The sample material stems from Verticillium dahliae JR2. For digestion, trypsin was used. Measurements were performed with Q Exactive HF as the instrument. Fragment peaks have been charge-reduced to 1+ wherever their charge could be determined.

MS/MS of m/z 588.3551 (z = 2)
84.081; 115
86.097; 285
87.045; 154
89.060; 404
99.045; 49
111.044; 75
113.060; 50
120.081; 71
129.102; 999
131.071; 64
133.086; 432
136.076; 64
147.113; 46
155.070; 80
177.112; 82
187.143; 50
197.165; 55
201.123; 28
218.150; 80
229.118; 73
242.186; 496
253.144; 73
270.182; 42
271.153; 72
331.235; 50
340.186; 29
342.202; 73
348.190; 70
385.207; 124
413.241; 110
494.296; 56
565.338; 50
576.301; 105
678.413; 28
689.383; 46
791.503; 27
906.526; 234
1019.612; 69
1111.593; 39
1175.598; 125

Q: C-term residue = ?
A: K, that is, lysine.

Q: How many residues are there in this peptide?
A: The peptide is 10 residues long.

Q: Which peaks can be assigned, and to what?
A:
| m/z | ion |
|---|---|
| 147.11 | y1 +K |
| 218.15 | y2 +A |
| 331.24 | y3 +I |
| 494.30 | y4 +Y |
| 565.34 | y5 +A |
| 678.41 | y6 +L |
| 791.50 | y7 +L |
| 906.53 | y8 +D |
| 1019.61 | y9 +L |
| 270.18 | b2 +(cam)-VL |
| 385.21 | b3 +D |
| 201.12 | y2-NH3 |
| 129.10 | a1 |
| 242.19 | a2 |
| 229.12 | int. LD |
| 342.20 | int. LDL |
| 348.19 | int. LAY |
| 413.24 | int. DLLA |
| 84.08 | imm(K-NH3) |
| 86.10 | imm(L/I) |
| 136.08 | imm(Y) |

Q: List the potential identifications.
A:
  (cam)-VLDLLAYIAK: 0.90

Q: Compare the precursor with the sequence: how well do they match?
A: By calculation the m/z is 588.3554, which means an error of -0.4 ppm.

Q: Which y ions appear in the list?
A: y1, y2, y3, y4, y5, y6, y7, y8 and y9.

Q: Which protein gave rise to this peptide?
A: Glyceraldehyde-3-phosphate dehydrogenase (BJF96_g223, A0A2J8EG89), residues 324 to 333.